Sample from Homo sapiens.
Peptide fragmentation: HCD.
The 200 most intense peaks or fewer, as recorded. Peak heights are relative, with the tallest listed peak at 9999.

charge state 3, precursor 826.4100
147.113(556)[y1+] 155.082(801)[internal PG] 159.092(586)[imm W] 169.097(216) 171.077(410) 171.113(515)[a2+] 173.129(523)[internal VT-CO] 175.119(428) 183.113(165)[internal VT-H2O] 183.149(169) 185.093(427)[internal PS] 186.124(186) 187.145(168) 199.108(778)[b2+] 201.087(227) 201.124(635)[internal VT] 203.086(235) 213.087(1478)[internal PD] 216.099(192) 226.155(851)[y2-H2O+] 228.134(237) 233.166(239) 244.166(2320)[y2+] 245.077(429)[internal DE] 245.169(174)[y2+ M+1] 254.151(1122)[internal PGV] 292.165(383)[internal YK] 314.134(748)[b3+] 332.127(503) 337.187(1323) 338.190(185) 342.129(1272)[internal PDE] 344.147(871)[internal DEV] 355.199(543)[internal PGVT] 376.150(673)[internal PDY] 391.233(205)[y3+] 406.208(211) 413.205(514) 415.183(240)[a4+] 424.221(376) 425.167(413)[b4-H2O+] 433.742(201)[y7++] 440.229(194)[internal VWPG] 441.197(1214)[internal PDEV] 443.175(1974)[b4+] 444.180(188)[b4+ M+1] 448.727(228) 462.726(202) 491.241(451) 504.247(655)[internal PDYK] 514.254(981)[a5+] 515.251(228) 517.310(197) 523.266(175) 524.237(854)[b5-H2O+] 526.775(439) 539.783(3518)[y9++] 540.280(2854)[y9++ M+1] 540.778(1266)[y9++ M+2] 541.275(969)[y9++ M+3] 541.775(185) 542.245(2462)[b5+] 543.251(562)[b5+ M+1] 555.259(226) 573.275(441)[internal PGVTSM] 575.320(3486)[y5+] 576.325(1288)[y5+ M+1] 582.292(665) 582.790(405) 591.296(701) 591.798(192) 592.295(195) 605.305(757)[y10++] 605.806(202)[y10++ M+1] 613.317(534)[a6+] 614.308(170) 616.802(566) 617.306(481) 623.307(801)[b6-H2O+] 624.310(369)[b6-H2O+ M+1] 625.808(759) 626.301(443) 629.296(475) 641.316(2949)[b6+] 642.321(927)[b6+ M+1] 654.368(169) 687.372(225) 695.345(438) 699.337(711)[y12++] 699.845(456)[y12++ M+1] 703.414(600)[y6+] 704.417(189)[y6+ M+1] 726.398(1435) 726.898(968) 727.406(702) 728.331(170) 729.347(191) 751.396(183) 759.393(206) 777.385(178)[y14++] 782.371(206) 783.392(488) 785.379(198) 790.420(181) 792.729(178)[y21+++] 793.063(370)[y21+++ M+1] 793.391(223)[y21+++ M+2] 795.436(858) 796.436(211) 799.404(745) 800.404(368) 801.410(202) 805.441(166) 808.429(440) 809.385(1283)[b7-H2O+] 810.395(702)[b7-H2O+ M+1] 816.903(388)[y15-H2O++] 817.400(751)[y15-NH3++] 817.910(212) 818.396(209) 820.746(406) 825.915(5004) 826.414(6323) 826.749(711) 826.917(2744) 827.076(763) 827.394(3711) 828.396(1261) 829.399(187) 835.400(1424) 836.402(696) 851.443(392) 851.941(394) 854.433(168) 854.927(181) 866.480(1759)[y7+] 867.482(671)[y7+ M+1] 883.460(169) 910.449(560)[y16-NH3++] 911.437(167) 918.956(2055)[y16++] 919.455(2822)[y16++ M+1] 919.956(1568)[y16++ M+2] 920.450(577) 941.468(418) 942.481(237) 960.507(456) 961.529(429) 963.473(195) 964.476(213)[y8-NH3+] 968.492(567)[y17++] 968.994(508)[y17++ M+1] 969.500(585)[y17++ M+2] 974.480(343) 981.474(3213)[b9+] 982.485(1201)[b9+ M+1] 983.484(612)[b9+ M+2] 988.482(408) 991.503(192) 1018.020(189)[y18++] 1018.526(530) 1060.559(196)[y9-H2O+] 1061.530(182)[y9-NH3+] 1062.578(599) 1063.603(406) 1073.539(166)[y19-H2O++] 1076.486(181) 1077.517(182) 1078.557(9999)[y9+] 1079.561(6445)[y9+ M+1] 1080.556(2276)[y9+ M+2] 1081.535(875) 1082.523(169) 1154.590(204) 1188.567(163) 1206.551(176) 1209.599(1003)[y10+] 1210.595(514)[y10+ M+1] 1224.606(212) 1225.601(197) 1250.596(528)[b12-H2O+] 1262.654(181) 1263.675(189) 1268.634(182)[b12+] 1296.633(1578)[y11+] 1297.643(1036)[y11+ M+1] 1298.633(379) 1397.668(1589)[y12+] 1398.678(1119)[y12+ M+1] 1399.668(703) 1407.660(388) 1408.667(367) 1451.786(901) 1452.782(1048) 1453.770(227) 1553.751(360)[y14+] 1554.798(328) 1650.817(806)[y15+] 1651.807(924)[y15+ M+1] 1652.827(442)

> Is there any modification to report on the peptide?
The answer is no.

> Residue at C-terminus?
Lysine, K.

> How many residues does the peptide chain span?
22 amino acid residues.

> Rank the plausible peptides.
1. TPDEVVWPGVTSMPDYKPSFPK (prob. 99%)